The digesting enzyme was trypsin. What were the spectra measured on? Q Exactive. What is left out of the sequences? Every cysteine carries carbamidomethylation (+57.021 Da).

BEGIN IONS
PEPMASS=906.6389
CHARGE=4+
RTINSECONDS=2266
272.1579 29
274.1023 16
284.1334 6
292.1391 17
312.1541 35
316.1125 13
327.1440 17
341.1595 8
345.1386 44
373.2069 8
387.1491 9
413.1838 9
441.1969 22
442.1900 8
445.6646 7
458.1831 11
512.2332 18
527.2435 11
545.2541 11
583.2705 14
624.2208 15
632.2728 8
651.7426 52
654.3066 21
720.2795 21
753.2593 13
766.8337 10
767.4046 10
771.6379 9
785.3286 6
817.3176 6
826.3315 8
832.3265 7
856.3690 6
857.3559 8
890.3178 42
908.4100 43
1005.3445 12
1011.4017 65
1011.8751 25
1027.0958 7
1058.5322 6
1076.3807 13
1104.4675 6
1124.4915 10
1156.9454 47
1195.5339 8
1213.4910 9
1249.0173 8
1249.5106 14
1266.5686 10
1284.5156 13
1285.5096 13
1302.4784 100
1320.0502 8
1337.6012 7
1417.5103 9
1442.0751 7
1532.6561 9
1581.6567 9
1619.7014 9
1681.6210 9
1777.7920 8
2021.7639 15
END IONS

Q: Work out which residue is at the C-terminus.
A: Arginine, R.

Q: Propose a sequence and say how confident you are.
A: TVATGDPVDEAAALPGHPQDTYDPEADHECCER
Assignment confidence: near certain, 99%
Runners-up: none found

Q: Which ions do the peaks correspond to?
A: 272.1579 is b3, 274.1023 is TGD internal, 292.1391 is PGH internal, 312.1541 is DPV internal, 316.1125 is DEA internal, 345.1386 is QDT internal, 373.2069 is b4, 387.1491 is DEAA internal, 441.1969 is PVDE internal, 442.1900 is PQDT internal, 445.6646 is y6++, 512.2332 is PVDEA internal, 527.2435 is b6-H2O, 545.2541 is b6, 583.2705 is PVDEAA internal, 624.2208 is y4, 632.2728 is PGHPQD internal, 651.7426 is y10++, 720.2795 is y17+++, 753.2593 is y5, 771.6379 is y19+++, 890.3178 is y6, 1005.3445 is y7, 1027.0958 is y27+++, 1076.3807 is y8, 1156.9454 is y19++, 1213.4910 is y20++, 1249.0173 is y21++, 1249.5106 is y21++ isotope, 1284.5156 is y22++, 1302.4784 is y10, 1320.0502 is y23++, 1417.5103 is y11, 1442.0751 is y25++, 1681.6210 is y13, 2021.7639 is y16

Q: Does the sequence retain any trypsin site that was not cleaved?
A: No site was missed.